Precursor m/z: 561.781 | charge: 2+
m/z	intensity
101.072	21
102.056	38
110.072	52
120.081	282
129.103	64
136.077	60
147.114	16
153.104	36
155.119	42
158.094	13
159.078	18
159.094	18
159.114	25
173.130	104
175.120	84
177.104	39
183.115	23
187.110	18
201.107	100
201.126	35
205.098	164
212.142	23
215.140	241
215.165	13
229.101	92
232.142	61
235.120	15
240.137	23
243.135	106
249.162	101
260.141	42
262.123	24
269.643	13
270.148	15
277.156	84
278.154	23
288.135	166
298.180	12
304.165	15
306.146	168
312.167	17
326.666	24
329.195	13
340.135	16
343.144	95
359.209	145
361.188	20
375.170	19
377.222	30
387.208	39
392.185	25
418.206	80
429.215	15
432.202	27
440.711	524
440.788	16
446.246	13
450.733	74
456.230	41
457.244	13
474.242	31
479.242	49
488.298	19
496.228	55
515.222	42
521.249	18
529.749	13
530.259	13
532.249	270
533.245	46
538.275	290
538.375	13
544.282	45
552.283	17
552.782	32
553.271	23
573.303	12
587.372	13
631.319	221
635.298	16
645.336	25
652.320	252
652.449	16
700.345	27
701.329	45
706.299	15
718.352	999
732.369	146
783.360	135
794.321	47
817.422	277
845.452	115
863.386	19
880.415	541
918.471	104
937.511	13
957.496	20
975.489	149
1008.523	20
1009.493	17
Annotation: y1 at 175.120; y2 at 232.142; y3 at 361.188; y4 at 418.206; y5 at 532.249; y6 at 631.319; y7 at 718.352; y8 at 817.422; y9 at 918.471; y10 at 975.489; b2 at 205.098; b3 at 306.146; y1-NH3 at 158.094; y5-NH3 at 515.222; y7-H2O at 700.345; y7-NH3 at 701.329; y9-H2O++ at 450.733; y10-H2O++ at 479.242; b3-H2O at 288.135; b4-H2O at 387.208; b5-H2O at 474.242; b6-H2O at 573.303; a2 at 177.104; a3 at 278.154; precursor-H2O++ at 552.782; precursor-NH3++ at 553.271; int GT at 159.078; int VS-CO at 159.114; int TV-CO at 173.130; int TV-H2O at 183.115; int VS at 187.110; int TV at 201.126; imm(E) at 102.056; imm(F) at 120.081
Peptide matches:
  FGTVSVNGEGR 99%
Elemental formula: C47H75N15O17; Monoisotopic mass: 1121.5465 Da; Explained intensity: 47%; Cleavages seen: 10 of 10; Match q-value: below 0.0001; Protein match: Glucose-1-phosphate adenylyltransferase (glgC, A0A8S0VY97); Protein positions: 163-173; Measured neutral mass: 1121.547 Da

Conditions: Sample organism: Acididesulfobacillus acetoxydans. Sample conditions: strain: DSM 29876; material: cells; medium: anoxic basal medium with glycerol and yeast extract; time: mid-exponential phase; treatment: nitrate as electron acceptor (20 mM nitrate). The digesting enzyme was trypsin. How were the spectra acquired? On Orbitrap Exploris 480, using HCD.